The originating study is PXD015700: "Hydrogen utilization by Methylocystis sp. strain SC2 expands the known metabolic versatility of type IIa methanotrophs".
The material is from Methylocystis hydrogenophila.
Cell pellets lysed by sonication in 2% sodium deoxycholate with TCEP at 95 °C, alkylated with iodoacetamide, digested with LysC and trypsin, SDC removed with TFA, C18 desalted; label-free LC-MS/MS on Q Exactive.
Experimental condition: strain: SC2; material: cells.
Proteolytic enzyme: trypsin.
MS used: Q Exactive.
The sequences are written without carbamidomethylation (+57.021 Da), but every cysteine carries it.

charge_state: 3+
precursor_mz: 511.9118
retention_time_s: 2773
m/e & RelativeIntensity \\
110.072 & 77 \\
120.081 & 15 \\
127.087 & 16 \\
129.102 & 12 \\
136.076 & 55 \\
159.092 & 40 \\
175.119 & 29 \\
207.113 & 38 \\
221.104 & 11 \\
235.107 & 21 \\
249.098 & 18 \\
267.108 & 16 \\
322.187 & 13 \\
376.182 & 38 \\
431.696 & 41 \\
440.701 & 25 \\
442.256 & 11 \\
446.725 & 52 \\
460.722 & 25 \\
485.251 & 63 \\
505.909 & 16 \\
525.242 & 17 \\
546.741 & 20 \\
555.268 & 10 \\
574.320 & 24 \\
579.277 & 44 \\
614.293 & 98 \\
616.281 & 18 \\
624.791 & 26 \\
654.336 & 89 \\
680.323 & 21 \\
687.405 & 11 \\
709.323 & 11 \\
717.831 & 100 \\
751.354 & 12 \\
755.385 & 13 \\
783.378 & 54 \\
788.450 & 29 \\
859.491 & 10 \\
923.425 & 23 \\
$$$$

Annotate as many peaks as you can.
110.072 is Imm-H, 120.081 is Imm-F, 136.076 is Imm-Y, 159.092 is Imm-W, 175.119 is y1, 249.098 is int EH-H2O, 267.108 is int EH, 322.187 is y2, 376.182 is y5 2+, 431.696 is y6-H2O 2+, 440.701 is y6 2+, 442.256 is b3, 460.722 is b7 2+, 485.251 is y3, 505.909 is prec-H2O 3+, 525.242 is b8 2+, 546.741 is y8 2+, 555.268 is int WRPD, 614.293 is y4, 616.281 is y9-NH3 2+, 624.791 is y9 2+, 654.336 is b5, 709.323 is y10-NH3 2+, 717.831 is y10 2+, 751.354 is y5, 755.385 is a6, 783.378 is b6

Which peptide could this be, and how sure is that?
VWRPDEHEYFR, 99%

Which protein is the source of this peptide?
MMPL family transporter (F7D13_04900, A0ABX6EHJ1, Methylocystis rosea), residues 101 to 111; number of other genes with the same peptide: 1.

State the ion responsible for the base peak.
The peak at m/z 717.831 is the ion y10 2+, which here means the last 10 residues (WRPDEHEYFR), charge 2+.

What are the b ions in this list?
b3, b5, b6, b7 and b8.

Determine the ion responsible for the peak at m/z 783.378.
What appears at m/z 783.378 is b6, namely the first 6 residues (VWRPDE), charge 1+.